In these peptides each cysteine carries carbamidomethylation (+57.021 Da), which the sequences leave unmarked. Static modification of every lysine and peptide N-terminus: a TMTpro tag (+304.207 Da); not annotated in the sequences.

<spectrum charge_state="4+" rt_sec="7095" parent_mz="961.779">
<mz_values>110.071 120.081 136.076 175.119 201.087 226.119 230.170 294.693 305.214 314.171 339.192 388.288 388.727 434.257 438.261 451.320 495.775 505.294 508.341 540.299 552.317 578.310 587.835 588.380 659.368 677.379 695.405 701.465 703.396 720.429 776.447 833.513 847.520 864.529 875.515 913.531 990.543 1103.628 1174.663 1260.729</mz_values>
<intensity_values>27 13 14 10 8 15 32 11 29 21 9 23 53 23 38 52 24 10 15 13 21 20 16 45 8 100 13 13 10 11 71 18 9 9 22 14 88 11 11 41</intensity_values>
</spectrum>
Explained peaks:
* 451.320 = y1 +K
* 588.380 = y2 +H
* 294.693 = y2^2
* 701.465 = y3 +I
* 864.529 = y4 +Y
* 1260.729 = y8
* 434.257 = b1 +E
* 578.310 = b3 +GS
* 677.379 = b4 +V
* 776.447 = b5 +V
* 875.515 = b6 +V
* 990.543 = b7 +D
* 1103.628 = b8 +L
* 1174.663 = b9 +A
* 659.368 = b4-H2O
* 847.520 = a6
* 201.087 = int AE
* 314.171 = int VVD
* 110.071 = H immonium
* 120.081 = F immonium
* 136.076 = Y immonium
* 305.214 = cleaved tag
Proposed sequence: EGSVVVDLAAEAGGNFETTKPGELYIHK
Certainty: 90%
Formula: C154[13C]21H278N36[15N]6O53; Monoisotopic mass: 3843.0876 Da; Intensity explained: 65%; Bond coverage: 13 of 27; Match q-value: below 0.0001; Protein match: NAD(P) transhydrogenase, mitochondrial (NNT, Q13423); Taxon: Homo sapiens; Measured neutral mass: 3843.087 Da; Order taken from the database: G2-S3, A10-K20, P21-L24

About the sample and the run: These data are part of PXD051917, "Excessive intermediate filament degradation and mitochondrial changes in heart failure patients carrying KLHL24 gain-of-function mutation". Species of origin: Homo sapiens. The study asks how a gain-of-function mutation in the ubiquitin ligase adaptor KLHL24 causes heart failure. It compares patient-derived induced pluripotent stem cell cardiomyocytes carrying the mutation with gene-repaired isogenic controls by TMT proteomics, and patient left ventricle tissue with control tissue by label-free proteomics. Digest: trypsin. MS2 spectra: HCD, acquired on Orbitrap Exploris 480.